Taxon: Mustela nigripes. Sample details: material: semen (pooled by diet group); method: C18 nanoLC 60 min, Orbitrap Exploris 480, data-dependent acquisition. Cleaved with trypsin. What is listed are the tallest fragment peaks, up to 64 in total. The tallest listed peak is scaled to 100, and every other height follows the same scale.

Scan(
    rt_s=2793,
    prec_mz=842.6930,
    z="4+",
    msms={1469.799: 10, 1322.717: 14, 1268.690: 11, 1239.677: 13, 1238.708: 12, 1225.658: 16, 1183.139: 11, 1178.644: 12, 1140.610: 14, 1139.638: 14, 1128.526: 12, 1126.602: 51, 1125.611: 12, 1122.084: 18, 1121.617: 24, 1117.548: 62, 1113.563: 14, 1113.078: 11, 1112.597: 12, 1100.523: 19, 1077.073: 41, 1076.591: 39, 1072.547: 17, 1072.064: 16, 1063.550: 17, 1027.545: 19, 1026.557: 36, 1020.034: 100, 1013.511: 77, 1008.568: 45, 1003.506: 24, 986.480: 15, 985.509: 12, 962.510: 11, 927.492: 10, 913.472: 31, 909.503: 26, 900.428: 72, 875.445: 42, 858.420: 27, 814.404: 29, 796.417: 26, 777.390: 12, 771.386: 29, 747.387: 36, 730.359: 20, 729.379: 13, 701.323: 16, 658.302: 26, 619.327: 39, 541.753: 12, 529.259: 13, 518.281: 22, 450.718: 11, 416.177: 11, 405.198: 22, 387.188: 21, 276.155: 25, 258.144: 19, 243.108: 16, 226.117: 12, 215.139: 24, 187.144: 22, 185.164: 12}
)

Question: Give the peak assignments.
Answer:
b18^2 1020.03
b9 1013.51
b8 900.43
y9 1117.55
b10 1126.60
y7 875.45
y5 619.33
y6 747.39
b7 771.39
y14-NH3^2 814.40
y7-NH3 858.42
b6 658.30
y2 276.16
int TL 215.14
y8 1003.51
int TL-CO 187.14
y3 405.20
y4 518.28
y3-H2O 387.19
y6-NH3 730.36
y2-H2O 258.14
y9-NH3 1100.52
y18-NH3^2 1063.55
int NQ 243.11
y18^2 1072.06
b11 1225.66
y8-NH3 986.48
b5 529.26
y6-H2O 729.38
b2-H2O 226.12
b4 416.18
b17^2 962.51
y19-NH3^2 1113.08
b21^2 1183.14
b8^2 450.72

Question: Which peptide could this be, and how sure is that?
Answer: DKGDLELEIIVLNDRVTDLVNQQQTLEEK
Confidence in the match: 0.98

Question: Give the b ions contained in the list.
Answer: b4, b5, b6, b7, b8, b9, b10, b11, b17, b18 and b21.